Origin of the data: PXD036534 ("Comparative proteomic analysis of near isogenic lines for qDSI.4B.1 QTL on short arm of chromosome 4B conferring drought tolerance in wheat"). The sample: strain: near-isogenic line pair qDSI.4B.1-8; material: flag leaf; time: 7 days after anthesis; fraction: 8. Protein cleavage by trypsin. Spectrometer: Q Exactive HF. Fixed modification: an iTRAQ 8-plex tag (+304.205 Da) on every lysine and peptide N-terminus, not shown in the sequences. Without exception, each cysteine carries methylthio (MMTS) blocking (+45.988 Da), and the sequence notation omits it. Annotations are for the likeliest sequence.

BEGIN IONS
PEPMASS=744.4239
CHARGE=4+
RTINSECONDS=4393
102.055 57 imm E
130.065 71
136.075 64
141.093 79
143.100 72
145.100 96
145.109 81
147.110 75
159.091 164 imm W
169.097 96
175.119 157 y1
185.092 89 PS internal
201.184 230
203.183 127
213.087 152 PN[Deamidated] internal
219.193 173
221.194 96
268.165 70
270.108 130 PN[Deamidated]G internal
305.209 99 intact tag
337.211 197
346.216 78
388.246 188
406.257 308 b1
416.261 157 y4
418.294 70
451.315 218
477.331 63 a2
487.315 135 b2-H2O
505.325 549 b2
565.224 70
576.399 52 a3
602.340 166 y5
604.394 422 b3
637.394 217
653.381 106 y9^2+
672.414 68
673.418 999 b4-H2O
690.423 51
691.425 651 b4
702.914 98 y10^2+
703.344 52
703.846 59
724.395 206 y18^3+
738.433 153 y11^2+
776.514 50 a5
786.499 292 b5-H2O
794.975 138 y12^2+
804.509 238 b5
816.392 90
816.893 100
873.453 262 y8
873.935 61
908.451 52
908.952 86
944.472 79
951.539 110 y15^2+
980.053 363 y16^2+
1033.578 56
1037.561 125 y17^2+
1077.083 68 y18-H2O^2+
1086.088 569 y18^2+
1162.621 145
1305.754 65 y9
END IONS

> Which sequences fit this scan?
1. TVVSIPN[Deamidated]GPSELAVKEAAWGLAR | confident, 98%